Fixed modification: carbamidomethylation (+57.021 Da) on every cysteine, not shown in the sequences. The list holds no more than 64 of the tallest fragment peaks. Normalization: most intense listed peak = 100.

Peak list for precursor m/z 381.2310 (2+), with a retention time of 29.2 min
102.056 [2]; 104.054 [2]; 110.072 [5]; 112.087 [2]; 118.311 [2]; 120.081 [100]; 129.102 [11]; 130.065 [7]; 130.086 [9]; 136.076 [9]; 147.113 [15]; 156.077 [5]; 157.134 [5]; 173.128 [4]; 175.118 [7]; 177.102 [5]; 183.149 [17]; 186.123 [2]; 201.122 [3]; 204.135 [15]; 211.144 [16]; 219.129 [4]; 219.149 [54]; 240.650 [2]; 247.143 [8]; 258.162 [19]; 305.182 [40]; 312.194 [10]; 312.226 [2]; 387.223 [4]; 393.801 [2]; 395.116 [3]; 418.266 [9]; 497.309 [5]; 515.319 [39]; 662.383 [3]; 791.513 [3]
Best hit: VFPLTGK [almost certain]
Elemental formula: C37H60N8O9; Calculated mass: 760.4483 Da; Precursor error: -1.2 ppm; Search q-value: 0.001; Precursor neutral mass: 760.447 Da
Ions assigned:
120.08: immonium F
129.10: y1-H2O
130.09: y1-NH3
147.11: y1
183.15: internal-PL-CO
186.12: y2-H2O
201.12: y4-NH3^2+
204.14: y2
211.14: internal-PL
219.15: a2
247.14: b2
258.16: y5^2+
305.18: y3
312.19: internal-PLT
418.27: y4
497.31: y5-H2O
515.32: y5
662.38: y6

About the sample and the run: Peptides were generated by digestion with trypsin. Recorded with HCD fragmentation (instrument: Q Exactive HF).